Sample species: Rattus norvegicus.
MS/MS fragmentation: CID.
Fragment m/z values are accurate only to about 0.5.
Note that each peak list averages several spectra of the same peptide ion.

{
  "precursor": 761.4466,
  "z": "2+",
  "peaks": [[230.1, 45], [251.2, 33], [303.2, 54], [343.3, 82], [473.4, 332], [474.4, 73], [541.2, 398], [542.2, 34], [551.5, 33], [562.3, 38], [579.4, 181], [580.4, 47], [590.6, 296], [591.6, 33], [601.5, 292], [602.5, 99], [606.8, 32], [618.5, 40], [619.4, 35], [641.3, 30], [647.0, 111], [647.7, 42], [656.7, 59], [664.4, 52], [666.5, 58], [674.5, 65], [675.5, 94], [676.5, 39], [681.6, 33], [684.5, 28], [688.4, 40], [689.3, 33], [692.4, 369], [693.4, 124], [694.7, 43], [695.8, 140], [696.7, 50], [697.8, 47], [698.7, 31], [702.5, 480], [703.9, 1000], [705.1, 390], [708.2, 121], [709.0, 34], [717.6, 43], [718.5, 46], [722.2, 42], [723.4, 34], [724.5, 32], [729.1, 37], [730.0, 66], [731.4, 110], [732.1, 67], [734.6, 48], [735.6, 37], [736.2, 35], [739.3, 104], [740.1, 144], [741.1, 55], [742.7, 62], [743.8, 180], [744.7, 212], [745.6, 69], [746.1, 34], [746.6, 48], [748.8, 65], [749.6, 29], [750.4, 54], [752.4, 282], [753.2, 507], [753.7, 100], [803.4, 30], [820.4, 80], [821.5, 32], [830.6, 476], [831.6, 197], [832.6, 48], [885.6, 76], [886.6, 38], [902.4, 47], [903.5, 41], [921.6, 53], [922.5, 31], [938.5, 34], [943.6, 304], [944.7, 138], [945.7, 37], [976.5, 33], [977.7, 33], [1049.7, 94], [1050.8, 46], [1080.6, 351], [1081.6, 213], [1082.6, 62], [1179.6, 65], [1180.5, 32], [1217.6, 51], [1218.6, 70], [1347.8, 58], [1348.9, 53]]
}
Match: DNIVHLKTKGAAVR 0.99
PTMs: none
Elemental formula: C66H116N22O19
Matched intensity: 60%
Bonds covered: 10 of 13
Peaks accounted for:
* 230.1 = b2
* 343.3 = b3
* 473.4 = y5
* 474.4 = y5 M+1
* 541.2 = y10^2+
* 562.3 = b5-17
* 579.4 = b5
* 580.4 = b5 M+1
* 590.6 = y11^2+
* 601.5 = y6
* 602.5 = y6 M+1
* 647.0 = y12^2+
* 664.4 = a6
* 675.5 = b6-17
* 676.5 = b6-17 M+1
* 684.5 = y7-18
* 692.4 = b6
* 693.4 = b6 M+1
* 702.5 = y7
* 703.9 = y13^2+
* 752.4 = p-18^2+
* 820.4 = b7
* 821.5 = b7 M+1
* 830.6 = y8
* 831.6 = y8 M+1
* 921.6 = b8
* 922.5 = b8 M+1
* 943.6 = y9
* 944.7 = y9 M+1
* 1049.7 = b9
* 1050.8 = b9 M+1
* 1080.6 = y10
* 1081.6 = y10 M+1
* 1347.8 = b13
* 1348.9 = b13 M+1